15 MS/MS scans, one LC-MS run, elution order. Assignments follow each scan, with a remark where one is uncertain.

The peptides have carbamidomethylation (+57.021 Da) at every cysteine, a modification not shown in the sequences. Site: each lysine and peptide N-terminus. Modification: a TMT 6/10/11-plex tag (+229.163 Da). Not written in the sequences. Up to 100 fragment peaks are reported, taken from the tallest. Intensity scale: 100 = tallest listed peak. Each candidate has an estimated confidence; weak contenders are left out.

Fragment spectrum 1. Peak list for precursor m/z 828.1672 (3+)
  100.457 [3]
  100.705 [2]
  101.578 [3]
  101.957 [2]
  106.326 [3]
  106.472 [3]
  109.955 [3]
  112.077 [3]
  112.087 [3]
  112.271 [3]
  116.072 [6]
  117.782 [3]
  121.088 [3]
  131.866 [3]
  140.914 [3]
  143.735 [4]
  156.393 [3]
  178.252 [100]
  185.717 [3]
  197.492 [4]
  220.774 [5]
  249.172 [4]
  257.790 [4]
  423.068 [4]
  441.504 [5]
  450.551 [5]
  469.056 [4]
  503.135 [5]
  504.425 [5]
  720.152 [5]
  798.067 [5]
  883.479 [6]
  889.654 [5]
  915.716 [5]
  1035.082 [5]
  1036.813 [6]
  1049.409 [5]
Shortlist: unassigned

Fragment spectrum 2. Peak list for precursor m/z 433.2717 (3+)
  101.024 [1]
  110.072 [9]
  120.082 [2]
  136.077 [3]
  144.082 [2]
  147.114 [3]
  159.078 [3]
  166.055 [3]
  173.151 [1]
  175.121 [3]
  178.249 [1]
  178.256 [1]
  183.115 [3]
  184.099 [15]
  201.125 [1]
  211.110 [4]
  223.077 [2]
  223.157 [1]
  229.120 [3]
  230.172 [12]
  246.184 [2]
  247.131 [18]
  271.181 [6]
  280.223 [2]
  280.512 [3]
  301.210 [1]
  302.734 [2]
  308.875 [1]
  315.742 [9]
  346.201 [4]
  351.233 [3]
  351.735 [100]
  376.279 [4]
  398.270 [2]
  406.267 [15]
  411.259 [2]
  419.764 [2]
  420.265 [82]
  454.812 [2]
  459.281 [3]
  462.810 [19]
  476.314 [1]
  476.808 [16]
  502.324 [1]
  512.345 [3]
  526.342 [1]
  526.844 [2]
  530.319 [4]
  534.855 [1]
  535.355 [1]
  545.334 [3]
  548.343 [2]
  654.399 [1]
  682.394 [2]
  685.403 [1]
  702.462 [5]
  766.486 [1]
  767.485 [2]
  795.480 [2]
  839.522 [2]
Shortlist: not identified

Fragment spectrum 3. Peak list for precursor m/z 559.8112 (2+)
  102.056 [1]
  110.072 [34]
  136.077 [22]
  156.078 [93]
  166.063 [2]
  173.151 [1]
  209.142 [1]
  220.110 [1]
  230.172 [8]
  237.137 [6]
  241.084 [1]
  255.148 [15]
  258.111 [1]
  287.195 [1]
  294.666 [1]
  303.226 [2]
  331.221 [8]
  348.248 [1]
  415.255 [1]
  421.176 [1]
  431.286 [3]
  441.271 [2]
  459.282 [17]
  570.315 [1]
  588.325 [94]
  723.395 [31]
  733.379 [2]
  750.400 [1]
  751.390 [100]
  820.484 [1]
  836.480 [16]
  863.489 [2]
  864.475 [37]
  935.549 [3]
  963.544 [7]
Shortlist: unidentified

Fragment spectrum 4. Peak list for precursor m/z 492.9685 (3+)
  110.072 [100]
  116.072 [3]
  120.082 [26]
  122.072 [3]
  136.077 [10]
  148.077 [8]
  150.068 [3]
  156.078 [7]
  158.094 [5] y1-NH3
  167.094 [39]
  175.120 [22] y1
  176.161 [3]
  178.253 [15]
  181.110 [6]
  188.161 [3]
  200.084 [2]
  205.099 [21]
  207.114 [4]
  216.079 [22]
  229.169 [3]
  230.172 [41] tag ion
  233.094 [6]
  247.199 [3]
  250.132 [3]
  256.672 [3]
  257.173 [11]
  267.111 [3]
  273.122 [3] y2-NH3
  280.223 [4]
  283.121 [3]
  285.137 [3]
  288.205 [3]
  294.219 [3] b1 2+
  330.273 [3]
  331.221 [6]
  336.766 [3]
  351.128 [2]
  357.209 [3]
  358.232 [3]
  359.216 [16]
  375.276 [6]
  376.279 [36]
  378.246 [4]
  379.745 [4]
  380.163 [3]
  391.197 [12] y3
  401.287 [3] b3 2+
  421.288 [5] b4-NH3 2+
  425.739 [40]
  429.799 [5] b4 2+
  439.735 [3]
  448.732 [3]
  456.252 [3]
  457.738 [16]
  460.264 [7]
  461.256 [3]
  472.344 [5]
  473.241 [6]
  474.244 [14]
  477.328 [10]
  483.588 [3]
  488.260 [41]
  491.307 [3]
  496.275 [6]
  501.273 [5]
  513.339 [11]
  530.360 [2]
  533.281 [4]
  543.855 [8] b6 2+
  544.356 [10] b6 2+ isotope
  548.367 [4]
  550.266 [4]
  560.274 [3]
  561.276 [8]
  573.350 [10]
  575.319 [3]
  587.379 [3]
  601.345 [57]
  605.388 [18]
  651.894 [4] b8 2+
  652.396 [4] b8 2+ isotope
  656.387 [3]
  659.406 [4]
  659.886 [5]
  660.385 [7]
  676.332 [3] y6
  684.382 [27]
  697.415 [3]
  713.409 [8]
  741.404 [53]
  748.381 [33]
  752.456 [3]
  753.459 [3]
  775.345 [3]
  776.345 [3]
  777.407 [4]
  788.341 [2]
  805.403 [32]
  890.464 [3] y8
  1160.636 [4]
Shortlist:
1. KLTGIDTDR - 0.40
2. something else - 0.60

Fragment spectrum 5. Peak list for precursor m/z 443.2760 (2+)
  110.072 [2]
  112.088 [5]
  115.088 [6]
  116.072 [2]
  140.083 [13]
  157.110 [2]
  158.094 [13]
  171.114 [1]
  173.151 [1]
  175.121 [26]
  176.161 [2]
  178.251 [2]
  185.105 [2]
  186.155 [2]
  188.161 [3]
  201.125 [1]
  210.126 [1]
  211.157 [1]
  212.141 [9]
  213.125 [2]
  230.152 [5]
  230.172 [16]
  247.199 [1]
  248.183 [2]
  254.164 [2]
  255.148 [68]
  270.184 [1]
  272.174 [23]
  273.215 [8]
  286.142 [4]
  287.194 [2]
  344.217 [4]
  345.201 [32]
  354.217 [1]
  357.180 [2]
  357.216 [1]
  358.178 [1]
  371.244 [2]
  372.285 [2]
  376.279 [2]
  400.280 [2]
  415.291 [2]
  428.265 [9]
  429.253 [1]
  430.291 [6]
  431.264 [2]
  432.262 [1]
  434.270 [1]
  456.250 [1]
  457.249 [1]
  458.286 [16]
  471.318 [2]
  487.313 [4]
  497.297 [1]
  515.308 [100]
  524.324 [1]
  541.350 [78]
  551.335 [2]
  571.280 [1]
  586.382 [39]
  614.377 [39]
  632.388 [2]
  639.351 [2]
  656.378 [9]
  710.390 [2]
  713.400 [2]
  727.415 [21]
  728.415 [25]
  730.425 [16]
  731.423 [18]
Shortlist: none found

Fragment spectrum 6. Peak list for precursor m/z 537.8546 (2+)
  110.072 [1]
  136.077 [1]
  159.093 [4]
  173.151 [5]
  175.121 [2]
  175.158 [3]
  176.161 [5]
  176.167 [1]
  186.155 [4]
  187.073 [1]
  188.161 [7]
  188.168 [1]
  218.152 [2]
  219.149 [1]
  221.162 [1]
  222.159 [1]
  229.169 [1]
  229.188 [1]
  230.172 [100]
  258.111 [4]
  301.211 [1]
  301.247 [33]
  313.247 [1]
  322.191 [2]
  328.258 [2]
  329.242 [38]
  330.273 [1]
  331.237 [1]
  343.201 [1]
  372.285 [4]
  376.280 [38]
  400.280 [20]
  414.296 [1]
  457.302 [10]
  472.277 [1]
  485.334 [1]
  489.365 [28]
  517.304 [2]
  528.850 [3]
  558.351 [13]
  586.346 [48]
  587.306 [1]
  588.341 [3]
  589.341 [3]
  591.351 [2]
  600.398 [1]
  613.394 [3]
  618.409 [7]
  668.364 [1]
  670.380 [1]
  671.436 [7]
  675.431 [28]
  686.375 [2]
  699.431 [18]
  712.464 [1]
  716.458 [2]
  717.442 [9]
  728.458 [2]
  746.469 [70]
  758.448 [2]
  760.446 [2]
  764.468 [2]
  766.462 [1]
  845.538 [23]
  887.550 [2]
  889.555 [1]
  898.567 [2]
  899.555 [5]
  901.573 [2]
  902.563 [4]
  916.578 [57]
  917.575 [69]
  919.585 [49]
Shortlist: no reliable match

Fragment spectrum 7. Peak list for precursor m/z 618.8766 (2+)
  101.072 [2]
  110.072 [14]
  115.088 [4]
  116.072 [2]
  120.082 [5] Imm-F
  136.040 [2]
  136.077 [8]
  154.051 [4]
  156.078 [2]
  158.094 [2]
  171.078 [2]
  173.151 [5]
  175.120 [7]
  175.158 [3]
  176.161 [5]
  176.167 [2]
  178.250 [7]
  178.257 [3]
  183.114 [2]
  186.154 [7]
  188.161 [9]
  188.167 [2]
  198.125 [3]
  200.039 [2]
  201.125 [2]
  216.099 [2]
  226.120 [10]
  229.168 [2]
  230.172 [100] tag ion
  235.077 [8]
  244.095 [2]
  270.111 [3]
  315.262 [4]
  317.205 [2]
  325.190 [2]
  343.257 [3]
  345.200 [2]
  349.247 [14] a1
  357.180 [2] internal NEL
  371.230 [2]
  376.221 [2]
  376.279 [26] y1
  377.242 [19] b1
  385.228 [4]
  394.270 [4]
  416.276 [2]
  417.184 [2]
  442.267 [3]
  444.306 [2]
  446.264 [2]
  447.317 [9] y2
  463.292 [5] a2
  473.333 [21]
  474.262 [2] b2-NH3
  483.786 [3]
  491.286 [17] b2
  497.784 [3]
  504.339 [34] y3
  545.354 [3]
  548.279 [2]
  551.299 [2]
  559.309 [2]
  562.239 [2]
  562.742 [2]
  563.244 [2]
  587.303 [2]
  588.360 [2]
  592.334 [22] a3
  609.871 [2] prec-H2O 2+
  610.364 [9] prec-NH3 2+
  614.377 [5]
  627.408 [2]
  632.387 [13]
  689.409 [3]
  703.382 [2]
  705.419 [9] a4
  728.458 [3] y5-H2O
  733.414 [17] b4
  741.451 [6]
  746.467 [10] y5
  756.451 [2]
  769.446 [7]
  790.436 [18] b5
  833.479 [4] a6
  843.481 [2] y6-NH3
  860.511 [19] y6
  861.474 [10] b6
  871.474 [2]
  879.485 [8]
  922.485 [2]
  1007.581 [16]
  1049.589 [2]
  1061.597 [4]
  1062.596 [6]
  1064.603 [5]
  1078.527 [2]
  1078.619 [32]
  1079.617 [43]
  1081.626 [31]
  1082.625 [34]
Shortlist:
1. FNELGAK - 0.50
2. something else - 0.50

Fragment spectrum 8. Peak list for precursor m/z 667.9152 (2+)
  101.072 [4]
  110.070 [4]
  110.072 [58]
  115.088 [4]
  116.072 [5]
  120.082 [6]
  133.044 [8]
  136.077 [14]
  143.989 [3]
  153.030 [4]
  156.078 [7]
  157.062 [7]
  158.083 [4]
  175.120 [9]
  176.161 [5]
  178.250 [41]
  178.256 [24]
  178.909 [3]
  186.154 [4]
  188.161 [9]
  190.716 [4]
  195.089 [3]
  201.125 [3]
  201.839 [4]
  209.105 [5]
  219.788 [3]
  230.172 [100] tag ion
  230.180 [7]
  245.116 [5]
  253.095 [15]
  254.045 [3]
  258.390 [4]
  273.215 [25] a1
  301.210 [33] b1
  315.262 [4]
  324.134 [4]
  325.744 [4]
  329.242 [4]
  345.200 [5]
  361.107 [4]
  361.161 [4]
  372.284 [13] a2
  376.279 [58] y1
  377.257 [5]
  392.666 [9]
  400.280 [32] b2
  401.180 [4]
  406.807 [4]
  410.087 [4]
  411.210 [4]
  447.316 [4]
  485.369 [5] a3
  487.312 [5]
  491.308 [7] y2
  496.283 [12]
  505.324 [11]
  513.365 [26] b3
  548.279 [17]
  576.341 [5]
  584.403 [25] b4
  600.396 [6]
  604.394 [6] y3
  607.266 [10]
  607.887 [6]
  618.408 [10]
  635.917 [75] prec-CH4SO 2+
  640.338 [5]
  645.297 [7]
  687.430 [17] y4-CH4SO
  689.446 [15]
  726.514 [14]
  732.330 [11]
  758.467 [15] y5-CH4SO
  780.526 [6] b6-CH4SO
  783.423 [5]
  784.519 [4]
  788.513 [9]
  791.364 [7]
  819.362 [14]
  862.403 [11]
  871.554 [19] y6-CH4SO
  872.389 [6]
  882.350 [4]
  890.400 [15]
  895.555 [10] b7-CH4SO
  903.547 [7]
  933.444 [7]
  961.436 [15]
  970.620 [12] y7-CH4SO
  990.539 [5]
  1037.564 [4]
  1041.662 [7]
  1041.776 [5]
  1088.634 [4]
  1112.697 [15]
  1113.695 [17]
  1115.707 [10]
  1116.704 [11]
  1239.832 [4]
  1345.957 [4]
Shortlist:
1. AVLAM[+15.9949]IDK - 0.85
2. something else - 0.15
Mass error: +8.5 ppm
Explained intensity: 42%

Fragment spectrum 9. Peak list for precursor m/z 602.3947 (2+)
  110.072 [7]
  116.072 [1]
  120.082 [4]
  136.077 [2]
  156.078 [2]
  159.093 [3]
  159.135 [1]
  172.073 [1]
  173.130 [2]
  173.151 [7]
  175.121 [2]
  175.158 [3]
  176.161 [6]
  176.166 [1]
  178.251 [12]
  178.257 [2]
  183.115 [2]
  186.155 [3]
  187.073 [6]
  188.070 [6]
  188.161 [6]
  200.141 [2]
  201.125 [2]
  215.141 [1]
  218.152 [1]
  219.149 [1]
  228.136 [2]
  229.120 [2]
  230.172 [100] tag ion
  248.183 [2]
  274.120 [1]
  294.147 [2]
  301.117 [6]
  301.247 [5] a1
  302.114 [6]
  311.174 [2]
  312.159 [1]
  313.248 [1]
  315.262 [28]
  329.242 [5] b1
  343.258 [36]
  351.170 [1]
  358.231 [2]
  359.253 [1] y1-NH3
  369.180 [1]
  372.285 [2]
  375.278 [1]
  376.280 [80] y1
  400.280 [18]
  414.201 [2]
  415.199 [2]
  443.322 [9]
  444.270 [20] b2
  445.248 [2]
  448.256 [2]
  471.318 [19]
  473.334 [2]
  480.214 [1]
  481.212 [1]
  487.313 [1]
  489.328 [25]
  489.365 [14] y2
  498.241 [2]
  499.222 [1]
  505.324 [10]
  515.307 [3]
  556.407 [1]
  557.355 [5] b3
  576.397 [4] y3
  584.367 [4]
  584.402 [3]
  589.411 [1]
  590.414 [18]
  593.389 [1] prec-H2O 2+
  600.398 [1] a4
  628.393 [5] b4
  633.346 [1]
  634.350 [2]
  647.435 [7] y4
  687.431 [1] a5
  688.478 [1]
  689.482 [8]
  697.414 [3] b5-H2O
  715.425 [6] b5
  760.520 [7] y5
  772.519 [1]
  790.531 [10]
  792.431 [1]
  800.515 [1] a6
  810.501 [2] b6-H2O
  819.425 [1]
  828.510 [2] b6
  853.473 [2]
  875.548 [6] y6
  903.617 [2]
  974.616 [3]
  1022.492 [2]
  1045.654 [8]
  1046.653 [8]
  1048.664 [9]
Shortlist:
1. VDIASIK - 0.85
2. something else - 0.15
Mass error: +9.0 ppm
Explained intensity: 43%

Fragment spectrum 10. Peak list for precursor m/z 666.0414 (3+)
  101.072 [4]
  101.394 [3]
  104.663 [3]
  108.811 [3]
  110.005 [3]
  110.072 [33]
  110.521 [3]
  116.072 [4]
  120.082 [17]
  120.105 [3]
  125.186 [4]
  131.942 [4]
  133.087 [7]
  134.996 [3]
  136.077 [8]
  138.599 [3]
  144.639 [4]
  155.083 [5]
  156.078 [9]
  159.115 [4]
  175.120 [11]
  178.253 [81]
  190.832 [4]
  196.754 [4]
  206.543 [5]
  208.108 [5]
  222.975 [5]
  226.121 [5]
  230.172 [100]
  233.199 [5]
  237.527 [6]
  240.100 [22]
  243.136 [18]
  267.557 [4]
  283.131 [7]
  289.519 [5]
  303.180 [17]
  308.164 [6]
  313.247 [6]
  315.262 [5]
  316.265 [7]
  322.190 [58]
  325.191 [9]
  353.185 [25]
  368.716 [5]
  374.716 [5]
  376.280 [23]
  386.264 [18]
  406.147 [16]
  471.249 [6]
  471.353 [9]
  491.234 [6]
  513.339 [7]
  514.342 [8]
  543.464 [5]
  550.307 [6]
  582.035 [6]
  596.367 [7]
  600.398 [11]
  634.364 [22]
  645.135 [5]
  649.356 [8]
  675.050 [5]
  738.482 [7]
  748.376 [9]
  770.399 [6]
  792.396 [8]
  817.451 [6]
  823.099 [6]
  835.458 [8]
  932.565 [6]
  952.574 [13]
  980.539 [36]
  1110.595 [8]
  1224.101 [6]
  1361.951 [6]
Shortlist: none found

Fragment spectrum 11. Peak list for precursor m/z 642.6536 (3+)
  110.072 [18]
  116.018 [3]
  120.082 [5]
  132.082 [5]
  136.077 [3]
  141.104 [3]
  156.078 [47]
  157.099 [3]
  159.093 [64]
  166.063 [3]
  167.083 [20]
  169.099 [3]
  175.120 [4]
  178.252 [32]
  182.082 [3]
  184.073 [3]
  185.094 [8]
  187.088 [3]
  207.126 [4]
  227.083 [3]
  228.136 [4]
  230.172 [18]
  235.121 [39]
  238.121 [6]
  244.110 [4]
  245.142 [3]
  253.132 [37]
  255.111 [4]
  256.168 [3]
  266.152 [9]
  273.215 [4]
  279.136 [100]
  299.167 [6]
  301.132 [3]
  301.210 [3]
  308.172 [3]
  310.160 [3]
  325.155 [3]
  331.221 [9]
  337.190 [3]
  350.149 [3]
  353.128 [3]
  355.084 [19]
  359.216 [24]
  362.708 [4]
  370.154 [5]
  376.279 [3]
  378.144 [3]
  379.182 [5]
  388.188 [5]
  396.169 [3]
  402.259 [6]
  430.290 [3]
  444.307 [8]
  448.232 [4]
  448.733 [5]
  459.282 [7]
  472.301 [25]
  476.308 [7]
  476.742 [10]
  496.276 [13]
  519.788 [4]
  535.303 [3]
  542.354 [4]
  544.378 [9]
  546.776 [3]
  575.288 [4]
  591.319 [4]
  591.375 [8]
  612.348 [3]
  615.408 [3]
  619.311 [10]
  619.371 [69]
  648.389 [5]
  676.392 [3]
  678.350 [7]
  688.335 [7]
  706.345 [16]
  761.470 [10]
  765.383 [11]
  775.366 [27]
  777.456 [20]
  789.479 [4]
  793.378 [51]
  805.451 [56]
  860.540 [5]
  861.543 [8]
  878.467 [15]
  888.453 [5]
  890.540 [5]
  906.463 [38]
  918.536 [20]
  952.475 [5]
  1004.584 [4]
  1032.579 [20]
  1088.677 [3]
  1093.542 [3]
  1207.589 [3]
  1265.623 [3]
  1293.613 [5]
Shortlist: unidentified

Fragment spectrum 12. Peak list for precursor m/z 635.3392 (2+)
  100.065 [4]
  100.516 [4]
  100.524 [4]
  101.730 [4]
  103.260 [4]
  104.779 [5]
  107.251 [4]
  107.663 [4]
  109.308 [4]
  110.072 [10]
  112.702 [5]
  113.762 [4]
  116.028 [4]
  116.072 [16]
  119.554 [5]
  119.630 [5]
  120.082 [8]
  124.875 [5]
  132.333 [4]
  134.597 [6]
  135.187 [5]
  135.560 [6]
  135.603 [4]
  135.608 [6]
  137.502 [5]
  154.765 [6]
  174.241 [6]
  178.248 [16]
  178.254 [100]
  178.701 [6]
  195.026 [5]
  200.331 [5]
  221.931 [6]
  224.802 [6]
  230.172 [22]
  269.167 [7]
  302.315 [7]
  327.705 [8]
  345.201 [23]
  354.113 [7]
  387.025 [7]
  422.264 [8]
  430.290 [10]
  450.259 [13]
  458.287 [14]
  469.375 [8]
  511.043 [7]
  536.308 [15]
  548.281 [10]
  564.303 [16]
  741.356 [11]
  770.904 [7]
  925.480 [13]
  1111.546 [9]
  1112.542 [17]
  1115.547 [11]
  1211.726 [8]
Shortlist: no reliable match

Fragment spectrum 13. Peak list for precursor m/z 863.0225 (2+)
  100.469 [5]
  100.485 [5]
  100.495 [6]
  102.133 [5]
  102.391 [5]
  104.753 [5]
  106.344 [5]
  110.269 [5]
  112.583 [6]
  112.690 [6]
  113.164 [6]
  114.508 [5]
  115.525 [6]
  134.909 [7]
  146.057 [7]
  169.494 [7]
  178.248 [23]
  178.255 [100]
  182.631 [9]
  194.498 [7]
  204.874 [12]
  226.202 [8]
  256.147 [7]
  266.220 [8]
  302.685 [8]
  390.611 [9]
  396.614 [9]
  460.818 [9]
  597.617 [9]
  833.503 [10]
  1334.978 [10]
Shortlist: no reliable match

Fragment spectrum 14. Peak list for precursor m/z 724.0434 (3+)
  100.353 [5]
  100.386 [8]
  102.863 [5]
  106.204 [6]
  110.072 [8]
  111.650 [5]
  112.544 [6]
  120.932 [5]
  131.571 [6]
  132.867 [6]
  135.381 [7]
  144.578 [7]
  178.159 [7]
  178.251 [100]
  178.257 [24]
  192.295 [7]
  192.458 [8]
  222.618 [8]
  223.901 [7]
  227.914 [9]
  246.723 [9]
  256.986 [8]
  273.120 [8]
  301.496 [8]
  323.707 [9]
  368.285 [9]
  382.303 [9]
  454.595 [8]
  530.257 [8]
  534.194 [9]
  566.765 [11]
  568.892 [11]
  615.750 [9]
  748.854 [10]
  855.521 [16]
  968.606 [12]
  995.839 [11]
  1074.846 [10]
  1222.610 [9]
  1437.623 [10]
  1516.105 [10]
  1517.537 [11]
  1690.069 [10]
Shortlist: no peptide assigned

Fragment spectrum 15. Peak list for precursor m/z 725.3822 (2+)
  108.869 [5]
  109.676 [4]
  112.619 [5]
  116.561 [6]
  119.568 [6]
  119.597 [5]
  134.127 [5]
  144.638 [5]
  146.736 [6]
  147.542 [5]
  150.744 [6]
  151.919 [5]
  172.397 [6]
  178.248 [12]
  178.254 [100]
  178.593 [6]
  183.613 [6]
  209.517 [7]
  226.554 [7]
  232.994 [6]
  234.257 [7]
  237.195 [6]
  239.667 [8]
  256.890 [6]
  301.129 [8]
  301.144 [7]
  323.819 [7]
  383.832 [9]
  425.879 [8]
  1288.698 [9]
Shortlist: unknown

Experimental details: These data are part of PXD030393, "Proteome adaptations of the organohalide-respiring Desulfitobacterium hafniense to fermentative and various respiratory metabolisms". The origin of the sample is Desulfitobacterium hafniense DCB-2. The sample: strain: DCB-2; material: cells; extract: OFF-Gel peptide fraction; fraction: 05. The proteins were cleaved with trypsin. MS2 spectra: HCD, acquired on Orbitrap Fusion Lumos.